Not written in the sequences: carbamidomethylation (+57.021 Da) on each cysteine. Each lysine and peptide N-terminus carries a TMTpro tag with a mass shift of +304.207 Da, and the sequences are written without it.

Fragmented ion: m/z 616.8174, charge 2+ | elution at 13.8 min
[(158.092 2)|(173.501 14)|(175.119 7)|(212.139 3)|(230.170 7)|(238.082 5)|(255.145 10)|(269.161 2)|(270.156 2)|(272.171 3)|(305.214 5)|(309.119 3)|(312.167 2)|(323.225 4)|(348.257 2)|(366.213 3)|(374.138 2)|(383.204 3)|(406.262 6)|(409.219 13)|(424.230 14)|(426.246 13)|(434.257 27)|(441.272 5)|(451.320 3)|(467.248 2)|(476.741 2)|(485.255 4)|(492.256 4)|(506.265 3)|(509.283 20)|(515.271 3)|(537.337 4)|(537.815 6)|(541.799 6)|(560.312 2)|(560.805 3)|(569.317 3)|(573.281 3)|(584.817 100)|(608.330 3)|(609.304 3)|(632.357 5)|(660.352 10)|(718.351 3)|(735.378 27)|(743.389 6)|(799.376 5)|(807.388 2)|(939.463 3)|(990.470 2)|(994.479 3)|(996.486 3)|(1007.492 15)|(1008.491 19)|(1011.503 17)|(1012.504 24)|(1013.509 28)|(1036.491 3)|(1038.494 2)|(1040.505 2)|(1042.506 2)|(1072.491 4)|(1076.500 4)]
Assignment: EPEM[+15.9949]PGPR [99%]
Formula: C46[13C]7H86N12[15N]2O17S; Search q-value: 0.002; Protein match: Protein DEK (Dek, Q6AXS3); Residues: 23-30; Neutral mass: 1231.620 Da; Order not shown by the fragments: P2-E3, P5-G6
Explained peaks: 175.119 = y1, 272.171 = y2, 426.246 = y4, 573.281 = y5, 799.376 = y7, 434.257 = b1, 660.352 = b3, 807.388 = b4, 158.092 = y1-NH3, 255.145 = y2-NH3, 312.167 = y3-NH3, 409.219 = y4-NH3, 509.283 = y5-CH4SO, 735.378 = y7-CH4SO, 743.389 = b4-CH4SO, 1040.505 = b7-H2O, 406.262 = a1, 632.357 = a3, 584.817 = precursor-CH4SO++, 374.138 = internal-PEM[+15.9949], 305.214 = intact tag

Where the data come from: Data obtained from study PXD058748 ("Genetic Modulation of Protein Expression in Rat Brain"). Sampled organism(s): Rattus norvegicus. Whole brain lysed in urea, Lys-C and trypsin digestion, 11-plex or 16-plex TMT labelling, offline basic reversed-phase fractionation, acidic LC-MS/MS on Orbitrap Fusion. Protein cleavage by trypsin. The spectra come from Orbitrap Fusion, and fragmentation was by HCD.